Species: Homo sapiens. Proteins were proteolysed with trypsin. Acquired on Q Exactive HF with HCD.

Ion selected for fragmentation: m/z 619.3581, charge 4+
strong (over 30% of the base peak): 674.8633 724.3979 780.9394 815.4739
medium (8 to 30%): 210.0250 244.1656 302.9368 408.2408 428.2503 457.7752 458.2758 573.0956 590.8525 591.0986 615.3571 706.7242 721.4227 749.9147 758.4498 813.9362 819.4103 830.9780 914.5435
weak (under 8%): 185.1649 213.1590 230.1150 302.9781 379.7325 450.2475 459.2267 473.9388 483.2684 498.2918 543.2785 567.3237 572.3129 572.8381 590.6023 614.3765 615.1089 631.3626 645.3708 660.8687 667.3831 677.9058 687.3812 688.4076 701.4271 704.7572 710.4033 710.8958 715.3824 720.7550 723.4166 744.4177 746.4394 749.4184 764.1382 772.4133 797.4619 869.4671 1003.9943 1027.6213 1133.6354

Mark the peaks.
244.17 (y2 +PK), 701.43 (y6), 758.45 (y7 +G), 379.73 (y7^2), 815.47 (y8 +G), 408.24 (y8^2), 914.54 (y9 +V), 457.78 (y9^2), 1027.62 (y10 +L), 677.91 (y13^2 +DLV), 746.44 (y14^2 +H), 720.76 (y20^3), 572.84 (y21^4 +K), 590.60 (y22^4 +A), 428.25 (b4), 543.28 (b5 +D), 674.86 (b12^2), 450.25 (b12^3), 724.40 (b13^2 +V), 483.27 (b13^3), 780.94 (b14^2 +L), 706.72 (b20^3), 744.42 (b21^3 +I), 797.46 (y8-18), 615.11 (precursor-17^4), 185.16 (int LV-28), 213.16 (int LV), 458.28 (int STRI), 615.36 (precursor-17^4 iso1)

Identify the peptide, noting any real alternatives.
1) DAKLDKAQIHDLVLVGGSTRIPK 99%